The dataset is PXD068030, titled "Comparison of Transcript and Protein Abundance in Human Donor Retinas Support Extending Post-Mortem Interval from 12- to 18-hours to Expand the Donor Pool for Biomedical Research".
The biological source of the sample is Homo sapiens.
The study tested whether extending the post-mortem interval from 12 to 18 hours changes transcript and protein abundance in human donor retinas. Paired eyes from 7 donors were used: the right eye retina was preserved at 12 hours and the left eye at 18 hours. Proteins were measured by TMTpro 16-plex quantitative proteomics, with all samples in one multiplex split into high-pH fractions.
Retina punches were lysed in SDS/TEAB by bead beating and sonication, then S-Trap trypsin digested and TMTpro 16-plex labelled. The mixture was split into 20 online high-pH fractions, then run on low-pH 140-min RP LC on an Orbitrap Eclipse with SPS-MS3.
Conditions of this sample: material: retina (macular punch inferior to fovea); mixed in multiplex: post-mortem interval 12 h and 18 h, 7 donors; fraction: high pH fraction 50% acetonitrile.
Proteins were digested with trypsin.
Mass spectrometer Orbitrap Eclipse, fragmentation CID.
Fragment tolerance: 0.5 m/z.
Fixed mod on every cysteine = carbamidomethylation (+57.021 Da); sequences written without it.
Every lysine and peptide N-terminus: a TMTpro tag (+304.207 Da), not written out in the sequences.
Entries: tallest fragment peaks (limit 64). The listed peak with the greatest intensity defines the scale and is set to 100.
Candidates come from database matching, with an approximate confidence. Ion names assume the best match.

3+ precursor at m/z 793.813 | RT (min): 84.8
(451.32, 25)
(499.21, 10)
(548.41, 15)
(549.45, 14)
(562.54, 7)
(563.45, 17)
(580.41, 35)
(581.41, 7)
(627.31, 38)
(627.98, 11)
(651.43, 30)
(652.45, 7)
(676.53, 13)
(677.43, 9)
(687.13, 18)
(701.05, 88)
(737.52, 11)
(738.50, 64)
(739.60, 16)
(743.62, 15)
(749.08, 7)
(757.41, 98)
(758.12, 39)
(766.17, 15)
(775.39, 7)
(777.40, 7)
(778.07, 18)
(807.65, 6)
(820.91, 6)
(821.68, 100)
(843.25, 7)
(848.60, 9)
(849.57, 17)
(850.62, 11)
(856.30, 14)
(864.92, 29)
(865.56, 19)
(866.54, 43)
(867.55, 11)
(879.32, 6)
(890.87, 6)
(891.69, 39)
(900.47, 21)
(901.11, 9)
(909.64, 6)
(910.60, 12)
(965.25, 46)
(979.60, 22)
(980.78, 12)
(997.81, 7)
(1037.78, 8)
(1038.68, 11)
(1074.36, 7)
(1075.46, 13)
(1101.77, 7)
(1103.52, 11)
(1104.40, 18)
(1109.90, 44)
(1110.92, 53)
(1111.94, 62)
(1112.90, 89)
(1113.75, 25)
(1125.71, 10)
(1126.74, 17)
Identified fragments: y1 at 451.32 | b4^2+ or y2-17 at 563.45 | y2 at 580.41 | y2 iso1 at 581.41 | y8^2+ at 627.98 | y3 at 651.43 | y3 iso1 at 652.45 | b6^2+ at 701.05 | b1 at 737.52 | y4 at 738.50 | y4 iso1 at 739.60 | b7^2+ at 757.41 | b8^2+ at 821.68 | b9^2+ at 864.92 | y5 at 866.54 | y5 iso1 at 867.55 | b10-18^2+ at 891.69 | b10^2+ at 900.47 | b11^2+ at 965.25 | y6 at 979.60 | y6 iso1 at 980.78 | b3 at 997.81 | b4 at 1125.71 | y7 at 1126.74
Match: KLFQQFLQSAEK 99%
Modified residues: only the fixed ones
Cleavages seen: 10 of 11
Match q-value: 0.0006
Species: Homo sapiens
Observed mass: 2378.417 Da
Order not fixed by the main ion series: L2-F3